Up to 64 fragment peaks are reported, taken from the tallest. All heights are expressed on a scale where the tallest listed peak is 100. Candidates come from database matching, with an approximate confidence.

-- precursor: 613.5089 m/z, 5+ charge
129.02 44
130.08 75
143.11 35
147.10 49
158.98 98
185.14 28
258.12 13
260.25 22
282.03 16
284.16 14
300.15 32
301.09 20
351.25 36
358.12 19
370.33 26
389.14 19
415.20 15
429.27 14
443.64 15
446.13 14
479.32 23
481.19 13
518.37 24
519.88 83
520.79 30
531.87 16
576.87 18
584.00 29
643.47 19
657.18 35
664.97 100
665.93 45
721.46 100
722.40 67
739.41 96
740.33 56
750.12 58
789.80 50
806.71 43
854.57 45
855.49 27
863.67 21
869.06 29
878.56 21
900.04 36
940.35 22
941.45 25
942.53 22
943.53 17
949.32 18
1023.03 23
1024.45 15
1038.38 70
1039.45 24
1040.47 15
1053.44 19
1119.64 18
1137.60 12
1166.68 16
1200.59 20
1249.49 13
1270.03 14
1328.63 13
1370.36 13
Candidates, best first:
1. IGLAEELRHM[+15.9949]FQVAWNNPSDPYKGFK 0.98
Calculated monoisotopic mass: 3062.5073 Da
Mass error: +0.3 ppm
Explained intensity: 49%
Cleavages seen: 12 of 25
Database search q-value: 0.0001
Precursor neutral mass: 3062.508 Da
Order not shown by the fragments: I1-L3, A4-H9, F11-A14, W15-N16, P21-Y22, G24-F25
Interpreted peaks:
147.10	y1
351.25	y3
479.32	y4
739.41	y6
370.33	y6++
854.57	y7
941.45	y8
1038.38	y9
519.88	y9++
576.87	y10++
949.32	y16++
1023.03	y17++
284.16	b3
1166.68	b10
584.00	b10++
806.71	b14++
129.02	y1-H2O
1249.49	y11-NH3
143.11	a2
721.46	b12++ or y6-H2O
158.98	imm W
740.33	y6 iso1
855.49	y7 iso1
1039.45	y9 iso1

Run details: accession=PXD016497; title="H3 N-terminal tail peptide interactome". The analysed material came from Xenopus laevis. Sample conditions: material: egg extract; extract: biotinylated H3.3 N-terminal tail peptide pull-down, streptavidin beads. The enzyme used for digestion was trypsin. Tandem mass spectra were obtained on Orbitrap Fusion by means of HCD fragmentation. Fragment m/z values are accurate only to about 0.5.